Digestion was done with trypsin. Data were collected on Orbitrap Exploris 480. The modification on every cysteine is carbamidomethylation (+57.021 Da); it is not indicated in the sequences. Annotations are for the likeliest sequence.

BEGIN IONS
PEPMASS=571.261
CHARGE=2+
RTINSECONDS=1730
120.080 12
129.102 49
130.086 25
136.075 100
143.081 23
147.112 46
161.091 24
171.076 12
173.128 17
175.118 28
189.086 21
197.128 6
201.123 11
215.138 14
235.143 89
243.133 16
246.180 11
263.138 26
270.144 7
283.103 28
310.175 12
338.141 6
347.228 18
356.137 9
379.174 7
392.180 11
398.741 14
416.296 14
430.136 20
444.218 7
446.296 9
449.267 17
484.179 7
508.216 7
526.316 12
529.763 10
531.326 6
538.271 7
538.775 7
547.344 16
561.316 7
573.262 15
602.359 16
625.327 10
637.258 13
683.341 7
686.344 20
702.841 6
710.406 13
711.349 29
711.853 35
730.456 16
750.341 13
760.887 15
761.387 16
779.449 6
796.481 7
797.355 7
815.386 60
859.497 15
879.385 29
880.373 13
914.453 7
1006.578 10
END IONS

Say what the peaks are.
imm(Y) (136.08), y1 (175.12), a2 (235.14), b2 (263.14), y3 (379.17), b3 (392.18), y4-CH4SO (444.22), y4 (508.22), y5-CH4SO (573.26), y5 (637.26), y6-CH4SO (686.34), y6 (750.34), y7-CH4SO (815.39), y7 (879.39), y8-CH4SO (914.45)

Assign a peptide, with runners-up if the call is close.
YVEIEEGM[Oxidation]R, confident, 99%
Likely interfering peptide: STVGDENFEKADKLR, charge 3, m/z 570.29; its peaks: b2 (189.09), y3 (416.30), y4 (531.33), y5 (602.36), y6 (730.46), y7 (859.50)